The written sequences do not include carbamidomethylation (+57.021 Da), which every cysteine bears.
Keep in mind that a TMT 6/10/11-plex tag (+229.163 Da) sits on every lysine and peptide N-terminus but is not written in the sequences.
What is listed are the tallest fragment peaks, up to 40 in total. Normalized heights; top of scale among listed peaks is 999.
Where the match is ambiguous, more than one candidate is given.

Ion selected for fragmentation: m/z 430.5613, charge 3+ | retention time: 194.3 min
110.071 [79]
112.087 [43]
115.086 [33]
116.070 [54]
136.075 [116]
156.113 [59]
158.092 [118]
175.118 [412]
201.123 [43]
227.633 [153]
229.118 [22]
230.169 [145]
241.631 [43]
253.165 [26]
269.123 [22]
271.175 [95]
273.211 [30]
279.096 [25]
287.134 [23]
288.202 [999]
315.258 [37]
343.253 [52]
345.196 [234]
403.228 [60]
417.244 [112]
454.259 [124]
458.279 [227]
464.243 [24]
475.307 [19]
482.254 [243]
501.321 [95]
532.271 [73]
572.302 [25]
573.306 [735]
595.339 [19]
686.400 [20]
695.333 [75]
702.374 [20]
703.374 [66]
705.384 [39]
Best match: DHLYDLER [firm, 99%]
Elemental formula: C54[13C]4H89N14[15N]O18
Calculated monoisotopic mass: 1288.6615 Da
Share of listed intensity explained: 39%
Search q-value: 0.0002
Source protein: Metal-dependent protein hydrolase (CHLRE_02g118900v5, A0A2K3E3H5)
Organism: Chlamydomonas reinhardtii
Stretches of unproven order: L6-E7
Assigned peaks:
110.071 [79] [immonium H]
112.087 [43] [immonium R-NH3]
115.086 [33] [?]
116.070 [54] [?]
136.075 [116] [immonium Y]
156.113 [59] [?]
158.092 [118] [y1-NH3]
175.118 [412] [y1]
201.123 [43] [?]
227.633 [153] [?]
229.118 [22] [?]
230.169 [145] [tag ion]
241.631 [43] [b2(2+)]
253.165 [26] [?]
269.123 [22] [?]
271.175 [95] [?]
273.211 [30] [?]
279.096 [25] [?]
287.134 [23] [y2-NH3]
288.202 [999] [?]
315.258 [37] [?]
343.253 [52] [?]
345.196 [234] [b1]
403.228 [60] [?]
417.244 [112] [y3]
454.259 [124] [a2]
458.279 [227] [?]
464.243 [24] [b2-H2O]
475.307 [19] [?]
482.254 [243] [b2]
501.321 [95] [?]
532.271 [73] [y4]
572.302 [25] [?]
573.306 [735] [?]
595.339 [19] [b3]
686.400 [20] [?]
695.333 [75] [y5]
702.374 [20] [?]
703.374 [66] [?]
705.384 [39] [?]

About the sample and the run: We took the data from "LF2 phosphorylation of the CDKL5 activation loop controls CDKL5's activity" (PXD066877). The sample was taken from Chlamydomonas reinhardtii. Conditions of this sample: method: TMT 6-plex, Q Exactive Plus. The peptides come from proteins digested with trypsin. Precursors were fragmented using HCD.